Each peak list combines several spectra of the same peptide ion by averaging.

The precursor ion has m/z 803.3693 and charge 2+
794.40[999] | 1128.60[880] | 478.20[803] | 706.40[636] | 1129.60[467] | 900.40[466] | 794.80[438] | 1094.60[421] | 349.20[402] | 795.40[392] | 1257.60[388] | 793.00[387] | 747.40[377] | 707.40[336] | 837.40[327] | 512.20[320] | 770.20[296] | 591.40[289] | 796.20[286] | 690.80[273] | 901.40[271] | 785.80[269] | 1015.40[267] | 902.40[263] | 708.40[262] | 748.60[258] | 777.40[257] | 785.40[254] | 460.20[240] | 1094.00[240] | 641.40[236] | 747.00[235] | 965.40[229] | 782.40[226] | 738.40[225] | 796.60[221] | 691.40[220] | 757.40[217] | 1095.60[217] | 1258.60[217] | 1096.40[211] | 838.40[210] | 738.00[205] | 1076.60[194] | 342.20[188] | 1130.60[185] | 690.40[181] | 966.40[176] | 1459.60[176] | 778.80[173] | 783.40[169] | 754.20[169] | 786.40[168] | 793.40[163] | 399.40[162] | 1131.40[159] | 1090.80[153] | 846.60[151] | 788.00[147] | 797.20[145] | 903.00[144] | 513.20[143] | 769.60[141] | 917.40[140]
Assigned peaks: y3 = 349.20, y4 = 478.20, y5 = 591.40, y6 = 706.40, y7 = 837.40, y8 = 965.40, y9 = 1094.60, y12(2+) = 690.40, y13(2+) = 747.00, b3 = 342.20, b5 = 512.20, b6 = 641.40, b8 = 900.40, b9 = 1015.40, b10 = 1128.60, b11 = 1257.60, b13 = 1459.60, y4-H2O = 460.20, precursor-H2O(2+) = 794.40, b5+i = 513.20, y6+i = 707.40, y7+i = 838.40, b8+i = 901.40, y8+i = 966.40, y9+i = 1095.60, b10+i = 1129.60, b11+i = 1258.60
Putative IDs:
* [Acetyl]-ALDGIEQMDIEDSK - 99%
Modified residues: acetylation on the N-terminus
Share of listed intensity explained: 54%
Bonds covered: 11 of 13

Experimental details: The material is from Danio rerio. Fragmentation method: CID. Expect fragment mass errors of up to 0.5 m/z.